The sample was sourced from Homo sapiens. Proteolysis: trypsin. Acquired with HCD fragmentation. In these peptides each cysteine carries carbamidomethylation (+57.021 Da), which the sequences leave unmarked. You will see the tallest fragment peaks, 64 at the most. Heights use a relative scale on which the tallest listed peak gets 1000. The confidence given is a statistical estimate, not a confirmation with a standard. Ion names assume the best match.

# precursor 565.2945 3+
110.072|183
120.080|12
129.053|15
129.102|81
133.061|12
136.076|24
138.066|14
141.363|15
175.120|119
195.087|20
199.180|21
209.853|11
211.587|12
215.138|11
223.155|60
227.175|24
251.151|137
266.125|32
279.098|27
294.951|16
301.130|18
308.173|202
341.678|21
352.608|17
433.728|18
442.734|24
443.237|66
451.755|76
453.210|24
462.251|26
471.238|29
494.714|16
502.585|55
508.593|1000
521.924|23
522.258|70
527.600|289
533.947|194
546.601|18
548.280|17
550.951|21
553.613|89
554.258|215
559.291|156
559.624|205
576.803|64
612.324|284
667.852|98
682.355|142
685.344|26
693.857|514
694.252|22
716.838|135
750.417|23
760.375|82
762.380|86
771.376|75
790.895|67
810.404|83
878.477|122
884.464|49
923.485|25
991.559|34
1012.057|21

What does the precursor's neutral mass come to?
1692.862 Da, i.e. (m/z − 1.00728) × 3.

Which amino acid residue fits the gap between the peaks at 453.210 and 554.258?
For a gap of 101.048, the match is threonine (T), with residue mass 101.048.

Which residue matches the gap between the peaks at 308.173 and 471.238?
Subtraction gives 163.065, which matches the residue mass of tyrosine (Y) (163.063).

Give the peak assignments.
175.120 [y1], 453.210 [y3], 554.258 [y4], 682.355 [y5], 341.678 [y5++], 810.404 [y6], 923.485 [y7], 462.251 [y7++], 576.803 [y9++], 612.324 [y10++], 693.857 [y11++], 762.380 [y12++], 508.593 [y12+++], 790.895 [y13++], 527.600 [y13+++], 308.173 [b3], 471.238 [b4], 771.376 [b7], 884.464 [b8], 442.734 [b8++], 760.375 [b13++], 685.344 [y11-NH3++], 433.728 [b8-H2O++], 443.237 [a4], 559.291 [parent-H2O+++], 559.624 [parent-NH3+++], 195.087 [int. GH], 279.098 [int. YD], 301.130 [int. HY], 110.072 [imm. H], 136.076 [imm. Y]

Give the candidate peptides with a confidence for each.
1. LGHYATQLQKTYDR (confidence 99%)